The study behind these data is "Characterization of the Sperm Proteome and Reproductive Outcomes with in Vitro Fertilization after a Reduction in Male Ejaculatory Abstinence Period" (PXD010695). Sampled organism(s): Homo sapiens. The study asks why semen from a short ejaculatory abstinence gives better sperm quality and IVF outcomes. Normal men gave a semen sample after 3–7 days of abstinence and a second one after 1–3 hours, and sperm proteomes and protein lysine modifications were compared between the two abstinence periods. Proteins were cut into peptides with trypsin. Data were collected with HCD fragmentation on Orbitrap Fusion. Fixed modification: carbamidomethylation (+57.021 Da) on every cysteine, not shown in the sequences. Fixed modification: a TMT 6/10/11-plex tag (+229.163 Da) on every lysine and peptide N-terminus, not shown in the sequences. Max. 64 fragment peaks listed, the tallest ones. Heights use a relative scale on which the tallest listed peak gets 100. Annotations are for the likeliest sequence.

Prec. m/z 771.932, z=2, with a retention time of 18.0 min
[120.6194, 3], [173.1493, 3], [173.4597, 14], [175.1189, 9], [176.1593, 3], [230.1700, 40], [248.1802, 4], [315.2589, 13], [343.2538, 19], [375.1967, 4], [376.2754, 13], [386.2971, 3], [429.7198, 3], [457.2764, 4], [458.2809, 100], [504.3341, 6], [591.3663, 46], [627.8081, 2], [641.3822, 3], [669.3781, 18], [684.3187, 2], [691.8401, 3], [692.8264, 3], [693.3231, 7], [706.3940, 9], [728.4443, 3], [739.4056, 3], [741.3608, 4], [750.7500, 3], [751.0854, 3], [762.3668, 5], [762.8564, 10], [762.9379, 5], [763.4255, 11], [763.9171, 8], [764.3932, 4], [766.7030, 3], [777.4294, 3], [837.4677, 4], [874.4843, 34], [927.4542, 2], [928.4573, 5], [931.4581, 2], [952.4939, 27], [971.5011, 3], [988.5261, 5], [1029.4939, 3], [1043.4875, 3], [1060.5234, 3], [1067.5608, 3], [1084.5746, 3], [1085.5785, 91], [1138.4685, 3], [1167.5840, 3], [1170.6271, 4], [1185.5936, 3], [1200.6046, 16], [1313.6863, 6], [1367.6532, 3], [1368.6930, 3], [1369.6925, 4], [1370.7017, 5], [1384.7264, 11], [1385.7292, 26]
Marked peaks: 458.2809 b_2, 1085.5785 y_8, 591.3663 y_3, 230.1700 whole tag, 874.4843 y_6, 952.4939 b_7, 343.2538 b_1, 669.3781 b_4, 1200.6046 y_9, 376.2754 y_1, 315.2589 a_1, 706.3940 y_4, 504.3341 y_2, 988.5261 y_7, 837.4677 b_6, 1167.5840 b_9, 777.4294 y_5, 971.5011 y_7-NH3, 1067.5608 y_8-H2O, 641.3822 a_4
Suggested sequence: IDPNPADSQK [secure, 99%]
Mods: only the fixed ones | Theoretical neutral mass: 1541.8455 Da | Share of listed intensity explained: 68% | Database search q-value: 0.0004 | From protein: TIP41-like protein (TIPRL, O75663) | Species: Homo sapiens